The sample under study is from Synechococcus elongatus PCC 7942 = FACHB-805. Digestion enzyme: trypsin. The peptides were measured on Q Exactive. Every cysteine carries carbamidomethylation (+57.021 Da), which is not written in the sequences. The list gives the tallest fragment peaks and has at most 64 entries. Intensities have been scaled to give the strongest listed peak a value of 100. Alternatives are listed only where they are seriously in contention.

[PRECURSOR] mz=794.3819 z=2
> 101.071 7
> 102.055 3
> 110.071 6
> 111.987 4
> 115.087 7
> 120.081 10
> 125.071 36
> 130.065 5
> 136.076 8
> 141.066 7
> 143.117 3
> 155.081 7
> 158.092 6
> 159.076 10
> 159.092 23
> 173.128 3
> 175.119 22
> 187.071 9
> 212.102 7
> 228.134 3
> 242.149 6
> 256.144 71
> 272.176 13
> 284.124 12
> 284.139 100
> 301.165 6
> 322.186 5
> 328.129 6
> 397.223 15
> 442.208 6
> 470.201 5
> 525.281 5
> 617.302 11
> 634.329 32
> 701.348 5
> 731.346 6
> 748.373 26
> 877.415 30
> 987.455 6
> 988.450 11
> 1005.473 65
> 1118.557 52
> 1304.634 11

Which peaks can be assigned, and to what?
175.119: y1 +R
322.186: y2 +F
634.329: y5 +PNT
748.373: y6 +N
877.415: y7 +E
1005.473: y8 +Q
1118.557: y9 +I
1304.634: y10 +W
701.348: y11²⁺ +P
187.071: b2 +GE
284.124: b3 +P
470.201: b4 +W
158.092: y1-NH3
617.302: y5-NH3
731.346: y6-NH3
987.455: y8-H2O
988.450: y8-NH3
159.076: a2
442.208: a4
212.102: int. NP
242.149: int. IQ
256.144: int. PW-CO
284.139: int. PW
397.223: int. PWI
525.281: int. PWIQ
101.071: Imm-Q
102.055: Imm-E
120.081: Imm-F
159.092: Imm-W

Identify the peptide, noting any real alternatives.
GEPWIQENPNTFR (very high, 99%)

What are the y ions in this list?
y1, y2, y5, y6, y7, y8, y9, y10 and y11.